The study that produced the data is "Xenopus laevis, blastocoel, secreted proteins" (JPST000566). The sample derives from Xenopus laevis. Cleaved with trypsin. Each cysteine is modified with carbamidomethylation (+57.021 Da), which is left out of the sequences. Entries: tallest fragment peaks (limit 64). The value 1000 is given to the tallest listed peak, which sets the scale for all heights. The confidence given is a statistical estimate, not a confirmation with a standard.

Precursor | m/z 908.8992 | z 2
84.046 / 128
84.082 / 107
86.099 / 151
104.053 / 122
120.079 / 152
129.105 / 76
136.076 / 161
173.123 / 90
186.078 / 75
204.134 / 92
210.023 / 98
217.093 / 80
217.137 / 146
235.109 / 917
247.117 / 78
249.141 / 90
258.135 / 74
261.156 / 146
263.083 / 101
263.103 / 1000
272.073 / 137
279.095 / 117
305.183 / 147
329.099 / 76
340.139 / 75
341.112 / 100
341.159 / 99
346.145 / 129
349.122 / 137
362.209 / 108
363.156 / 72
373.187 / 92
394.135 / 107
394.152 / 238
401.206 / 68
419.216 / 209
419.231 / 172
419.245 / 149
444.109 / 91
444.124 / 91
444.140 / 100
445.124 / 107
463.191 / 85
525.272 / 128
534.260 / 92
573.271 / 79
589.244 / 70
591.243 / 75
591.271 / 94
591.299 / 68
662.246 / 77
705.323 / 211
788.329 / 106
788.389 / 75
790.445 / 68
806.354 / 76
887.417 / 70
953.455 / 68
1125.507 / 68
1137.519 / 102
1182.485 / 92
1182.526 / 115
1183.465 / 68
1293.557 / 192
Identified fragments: 204.134 y2; 261.156 y3; 362.209 y4; 419.231 y5; 534.260 y6; 591.271 y7; 705.323 y8; 806.354 y9; 953.455 y10; 1125.507 y12; 1182.485 y13; 263.103 b2; 394.135 b3; 129.105 y1-H2O; 401.206 y5-H2O; 573.271 y7-H2O; 788.329 y9-H2O; 1293.557 y14-NH3; 235.109 a2; 373.187 internal-MIQ; 84.046 Imm-Q-NH3; 84.082 Imm-K-NH3; 86.099 Imm-L/I; 104.053 Imm-M; 120.079 Imm-F
Potential peptides:
- DFMIQGGDFTNGDGTGGK (confident)
Error: +5.8 ppm
Matched intensity: 53%
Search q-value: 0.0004
Stretches of unproven order: D1-F2, I4-Q5, G7-D8, G17-K18